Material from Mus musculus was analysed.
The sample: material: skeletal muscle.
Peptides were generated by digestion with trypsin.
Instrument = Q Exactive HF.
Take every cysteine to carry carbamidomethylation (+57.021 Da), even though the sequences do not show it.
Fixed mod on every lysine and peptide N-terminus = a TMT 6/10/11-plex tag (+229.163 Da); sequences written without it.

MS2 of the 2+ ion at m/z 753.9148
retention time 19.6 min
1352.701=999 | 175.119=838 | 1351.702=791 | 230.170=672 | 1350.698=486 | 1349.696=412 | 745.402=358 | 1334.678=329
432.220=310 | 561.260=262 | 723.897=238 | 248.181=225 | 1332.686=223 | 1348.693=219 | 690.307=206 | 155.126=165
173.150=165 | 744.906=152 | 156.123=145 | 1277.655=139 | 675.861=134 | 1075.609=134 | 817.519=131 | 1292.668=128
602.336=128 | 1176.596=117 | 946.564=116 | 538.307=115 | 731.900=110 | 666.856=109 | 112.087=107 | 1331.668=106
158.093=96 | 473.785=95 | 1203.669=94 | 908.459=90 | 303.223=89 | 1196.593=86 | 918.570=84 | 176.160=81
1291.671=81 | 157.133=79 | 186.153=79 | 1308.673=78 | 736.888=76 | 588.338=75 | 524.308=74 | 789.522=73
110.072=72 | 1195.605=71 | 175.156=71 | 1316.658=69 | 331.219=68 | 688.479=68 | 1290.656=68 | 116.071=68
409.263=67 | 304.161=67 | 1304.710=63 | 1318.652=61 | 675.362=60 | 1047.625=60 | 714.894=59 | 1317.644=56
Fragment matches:
175.12 y(1) +R
304.16 y(2) +Q(deam)
432.22 y(3) +Q
561.26 y(4) +E
690.31 y(5) +E
1176.60 y(7) +KE
331.22 b(1) +T
688.48 b(2) +K
817.52 b(3) +E
946.56 b(4) +E
473.79 b(4)^2
1075.61 b(5) +E
538.31 b(5)^2
1203.67 b(6) +Q
602.34 b(6)^2
666.86 b(7)^2 +Q(deam)
158.09 y(1)-NH3
303.22 a(1)
789.52 a(3)
918.57 a(4)
744.91 parent-H2O^2
745.40 parent-NH3^2
112.09 Imm-R-NH3
230.17 tag ion
Possible peptides:
1. TKEEEQQ(deam)R - very high
PTMs: deamidation on Q7
Monoisotopic mass: 1505.8091 Da
Mass error: +3.9 ppm
Intensity explained: 40%
Cleavages seen: 7 of 7
Neutral mass: 1505.815 Da
Order not fixed by the main ion series: none